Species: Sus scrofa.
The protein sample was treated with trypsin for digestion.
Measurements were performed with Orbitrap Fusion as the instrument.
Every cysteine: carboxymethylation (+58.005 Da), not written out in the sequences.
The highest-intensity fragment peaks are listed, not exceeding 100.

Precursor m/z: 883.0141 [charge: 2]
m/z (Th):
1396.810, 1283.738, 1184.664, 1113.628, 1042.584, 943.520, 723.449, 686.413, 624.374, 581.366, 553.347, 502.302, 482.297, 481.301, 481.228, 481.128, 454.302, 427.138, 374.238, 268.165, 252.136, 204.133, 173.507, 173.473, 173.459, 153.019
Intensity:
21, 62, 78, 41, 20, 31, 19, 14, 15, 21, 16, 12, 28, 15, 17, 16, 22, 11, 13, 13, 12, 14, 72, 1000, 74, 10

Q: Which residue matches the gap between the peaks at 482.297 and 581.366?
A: The observed gap, 99.069, agrees with the residue mass of valine (V), 99.068.

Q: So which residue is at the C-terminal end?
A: Lysine [K].

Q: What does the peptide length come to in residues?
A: Number of residues: 18.

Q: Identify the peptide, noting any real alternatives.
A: VPATIVAAVEQALQGLGK [99%]

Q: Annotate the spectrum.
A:
* 204.13 = y(2)
* 268.17 = b(3)
* 374.24 = y(4)
* 454.30 = a(5)
* 482.30 = b(5)
* 502.30 = y(5)
* 581.37 = b(6)
* 686.41 = y(7)
* 723.45 = b(8)
* 943.52 = y(9)
* 1042.58 = y(10)
* 1113.63 = y(11)
* 1184.66 = y(12)
* 1283.74 = y(13)
* 1396.81 = y(14)

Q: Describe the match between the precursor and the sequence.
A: Calculated m/z: 883.0145; error: -0.5 ppm.

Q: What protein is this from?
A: Peroxisomal 2,4-dienoyl-CoA reductase [(3E)-enoyl-CoA-producing] (DECR2, A0A8D1FXH8), residues 117 to 134; it is shared, with other genes numbering 5.

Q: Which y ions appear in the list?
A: y2, y4, y5, y7, y9, y10, y11, y12, y13 and y14.